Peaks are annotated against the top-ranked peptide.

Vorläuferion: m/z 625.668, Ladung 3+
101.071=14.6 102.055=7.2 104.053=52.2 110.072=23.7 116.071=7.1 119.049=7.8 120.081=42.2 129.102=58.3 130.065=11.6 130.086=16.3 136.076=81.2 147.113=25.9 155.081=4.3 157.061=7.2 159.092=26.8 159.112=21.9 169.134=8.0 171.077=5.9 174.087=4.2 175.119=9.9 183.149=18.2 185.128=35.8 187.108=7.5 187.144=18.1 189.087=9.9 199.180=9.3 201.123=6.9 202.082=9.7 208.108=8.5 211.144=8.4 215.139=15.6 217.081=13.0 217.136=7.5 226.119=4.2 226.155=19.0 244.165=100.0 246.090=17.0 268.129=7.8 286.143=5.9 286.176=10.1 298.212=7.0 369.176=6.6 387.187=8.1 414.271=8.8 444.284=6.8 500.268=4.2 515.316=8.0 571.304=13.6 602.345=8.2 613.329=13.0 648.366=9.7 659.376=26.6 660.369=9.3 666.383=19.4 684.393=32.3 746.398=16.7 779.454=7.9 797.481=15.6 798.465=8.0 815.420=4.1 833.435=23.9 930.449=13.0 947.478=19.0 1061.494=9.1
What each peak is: y1 = 147.113 | y2 = 244.165 | y4 = 414.271 | y5 = 515.316 | y6 = 602.345 | y7 = 659.376 | y8 = 746.398 | y9 = 833.435 | y10 = 947.478 | b2 = 286.143 | b3 = 387.187 | b4 = 500.268 | b5 = 571.304 | b6 = 684.393 | b7 = 797.481 | y1-H2O = 129.102 | y1-NH3 = 130.086 | y2-H2O = 226.155 | y9-H2O = 815.420 | y10-NH3 = 930.449 | y11-NH3 = 1061.494 | b2-H2O = 268.129 | b3-H2O = 369.176 | b6-H2O = 666.383 | b7-H2O = 779.454 | int ST-H2O = 171.077 | int NS-CO = 174.087 | int LP-CO = 183.149 | int IA = 185.128 | int TI-CO = 187.144 | int ST = 189.087 | int NS = 202.082 | int LP = 211.144 | int TI = 215.139 | int MN = 246.090 | int TIA = 286.176 | int IAL = 298.212 | imm M = 104.053
Ranking:
#1 [+42.0106]-DKTIALIMNSSGSTGLPK 0.80

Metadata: Digestion: trypsin. The peptide ions were fragmented by HCD; the mass spectrometer was Q Exactive.